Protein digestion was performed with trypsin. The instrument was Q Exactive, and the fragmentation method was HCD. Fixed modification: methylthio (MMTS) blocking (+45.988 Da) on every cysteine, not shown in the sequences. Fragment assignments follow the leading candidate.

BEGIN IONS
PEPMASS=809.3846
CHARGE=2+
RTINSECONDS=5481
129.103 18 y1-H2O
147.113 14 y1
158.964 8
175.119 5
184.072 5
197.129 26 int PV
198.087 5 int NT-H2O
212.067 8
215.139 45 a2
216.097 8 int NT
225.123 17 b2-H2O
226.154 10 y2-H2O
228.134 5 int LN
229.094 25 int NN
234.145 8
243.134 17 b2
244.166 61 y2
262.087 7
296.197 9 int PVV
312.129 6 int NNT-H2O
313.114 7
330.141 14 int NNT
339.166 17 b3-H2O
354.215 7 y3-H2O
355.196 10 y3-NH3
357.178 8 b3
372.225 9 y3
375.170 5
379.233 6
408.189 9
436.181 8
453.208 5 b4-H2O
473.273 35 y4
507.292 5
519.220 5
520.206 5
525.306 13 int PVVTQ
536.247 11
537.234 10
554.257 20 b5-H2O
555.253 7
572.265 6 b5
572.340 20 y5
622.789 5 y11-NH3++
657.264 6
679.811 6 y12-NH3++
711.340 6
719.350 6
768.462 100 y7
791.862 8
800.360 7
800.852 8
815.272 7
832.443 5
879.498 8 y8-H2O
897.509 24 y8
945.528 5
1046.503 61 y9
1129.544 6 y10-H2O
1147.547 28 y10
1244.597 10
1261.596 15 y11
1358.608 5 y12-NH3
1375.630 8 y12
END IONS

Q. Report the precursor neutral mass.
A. 1616.755 Da, found by subtracting 1.00728 from the m/z and multiplying the difference by 2.

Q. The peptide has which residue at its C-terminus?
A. K, lysine.

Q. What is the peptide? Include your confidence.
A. ELNNTCEPVVTQPK [0.99]

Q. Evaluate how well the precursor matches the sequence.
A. Against the calculated m/z of 809.3842, the error is +0.5 ppm.

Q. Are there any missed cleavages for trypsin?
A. There are none.

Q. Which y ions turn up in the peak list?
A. y1, y2, y3, y4, y5, y7, y8, y9, y10, y11 and y12.